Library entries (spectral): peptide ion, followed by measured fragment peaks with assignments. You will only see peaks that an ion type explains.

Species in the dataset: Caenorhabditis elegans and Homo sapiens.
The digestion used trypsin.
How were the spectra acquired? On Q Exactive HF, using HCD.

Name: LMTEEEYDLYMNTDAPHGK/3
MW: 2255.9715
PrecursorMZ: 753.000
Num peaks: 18
187.107 179 y2-NH3
204.134 204 y2
217.137 999 a2
245.132 355 b2
341.189 256 y3
360.140 228 TEE internal
420.237 266 y4-H2O
438.247 925 y4
509.284 451 y5
624.316 246 y6
725.364 285 y7
822.375 202 y8-NH3
839.406 541 y8
970.441 551 y9
993.396 145 b8-H2O
1011.409 166 b8
1133.502 484 y10
1361.604 222 y12
Reliability: almost certain

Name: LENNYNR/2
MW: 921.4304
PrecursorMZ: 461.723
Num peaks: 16
84.045 117 immonium E-H2O
86.097 999 immonium L/I
87.056 45 immonium N
102.056 167 immonium E
112.087 45 immonium R-NH3
136.076 132 immonium Y
158.093 35 y1-NH3
175.119 207 y1
215.139 371 a2
243.134 113 b2
272.135 43 y2-NH3
566.267 75 y4
663.288 49 y5-NH3
680.312 286 y5
792.332 45 y6-NH3
809.354 120 y6
Reliability: almost certain

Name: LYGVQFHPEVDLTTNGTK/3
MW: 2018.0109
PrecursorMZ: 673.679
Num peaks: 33
147.113 223 y1
157.097 105 GV internal
187.108 160 VD-CO internal
187.144 95 LT-CO internal
197.129 58 LT-H2O internal
199.108 91 PE-CO internal
215.104 87 VD internal
215.139 76 LT internal
227.103 110 PE internal
228.136 77 VQ internal
248.163 75 y2
249.160 999 a2
277.154 210 b2
305.182 115 y3
334.176 139 b3
413.194 114 QFH internal
419.225 123 y4
432.224 80 GVQF internal
441.196 81 PEVD internal
520.273 119 y5
587.802 78 y11 2+
621.323 147 y6
647.326 102 y12-H2O 2+
656.337 147 y12 2+
785.385 74 y14-NH3 2+
849.435 92 y8
871.940 222 y16 2+
948.497 89 y9
953.476 117 y17 2+
1077.536 58 y10
1157.576 110 y11-NH3
1174.596 797 y11
1311.651 85 y12
Reliability: almost certain